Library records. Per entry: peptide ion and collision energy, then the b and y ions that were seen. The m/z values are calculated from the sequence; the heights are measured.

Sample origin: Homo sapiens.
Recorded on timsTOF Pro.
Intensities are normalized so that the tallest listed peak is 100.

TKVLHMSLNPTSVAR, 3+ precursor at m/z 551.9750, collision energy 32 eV
175.119 10 y1
442.302 69 b4
630.357 100 y6
663.353 63 y12^2+
744.400 10 y7
1075.556 71 y10

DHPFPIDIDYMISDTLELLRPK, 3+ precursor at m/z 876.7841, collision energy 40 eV
253.093 53 b2
350.146 42 b3
400.267 57 y3
497.214 38 b4
513.351 39 y4
586.338 16 y10^2+
594.267 49 b5
607.280 49 b10^2+
626.435 29 y5
642.880 73 y11^2+
672.800 100 b11^2+
707.351 34 b6
755.477 35 y6
772.858 64 b13^2+
822.378 45 b7
830.372 43 b14^2+
868.561 24 y7
903.987 30 y15^2+
935.462 34 b8
961.501 46 y16^2+
969.609 31 y8
1018.043 57 y17^2+
1050.489 16 b9
1066.569 64 y18^2+
1084.636 35 y9
1171.668 43 y10
1188.630 97 y20^2+
1213.552 35 b10
1284.752 34 y11
1344.593 49 b11
1457.677 14 b12

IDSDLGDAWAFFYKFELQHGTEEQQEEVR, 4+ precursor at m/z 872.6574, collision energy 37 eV
229.118 38 b2
274.187 100 y2
316.150 45 b3
431.177 67 b4
544.261 59 b5
574.265 7 y9^2+
671.305 89 y11^2+
791.876 61 y13^2+
888.917 29 b15^2+
917.432 70 y7
929.932 52 y15^2+
1046.475 46 y8
1075.511 70 y17^2+
1147.523 42 y9
1204.544 10 y10
1222.579 45 y19^2+
1258.098 74 y20^2+
1351.138 48 y21^2+

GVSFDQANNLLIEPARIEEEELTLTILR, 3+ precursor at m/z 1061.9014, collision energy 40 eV
401.287 41 y3
502.335 36 y4
506.225 24 b5
615.419 40 y5
634.283 78 b6
705.320 75 b7
716.466 43 y6
807.957 96 y13^2+
819.363 16 b8
829.551 30 y7
863.450 45 b16^2+
892.002 32 y15^2+
933.406 44 b9
956.523 100 y16^2+
958.593 24 y8
1013.065 69 y17^2+
1046.490 40 b10
1049.034 40 b19^2+
1069.607 52 y18^2+
1126.149 41 y19^2+
1159.574 72 b11
1183.171 42 y20^2+
1216.678 29 y10
1240.192 52 y21^2+
1272.658 36 b12
1275.711 80 y22^2+
1339.740 28 y23^2+

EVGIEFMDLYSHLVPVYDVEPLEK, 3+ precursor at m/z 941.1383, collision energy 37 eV
286.140 21 b3
399.224 27 b4
486.292 28 y4
528.266 29 b5
594.811 100 y10^2+
615.335 35 y5
644.345 39 y11^2+
675.335 20 b6
711.324 29 b12^2+
714.403 21 y6
767.866 31 b13^2+
769.417 20 y13^2+
812.933 28 y14^2+
817.400 35 b14^2+
829.430 15 y7
894.464 30 y15^2+
921.402 24 b8
951.006 27 y16^2+
992.494 23 y8
1008.520 17 y17^2+
1034.486 3 b9
1074.040 18 y18^2+
1091.562 15 y9
1147.574 25 y19^2+
1188.615 53 y10
1212.096 13 y20^2+
1284.582 21 b11
1287.683 16 y11
1297.148 21 y22^2+
1400.767 23 y12
1633.793 15 b14

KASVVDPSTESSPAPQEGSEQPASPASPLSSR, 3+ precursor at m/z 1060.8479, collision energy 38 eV
349.198 68 b7^2+
535.285 100 y11^2+
559.320 71 y5
600.335 79 b6
814.442 47 y8
885.468 46 b9
901.474 48 y9
912.940 65 y18^2+
1056.490 58 b21^2+
1069.564 49 y11
1105.016 8 b22^2+
1140.535 48 b23^2+
1268.096 43 b26^2+
1311.612 54 b27^2+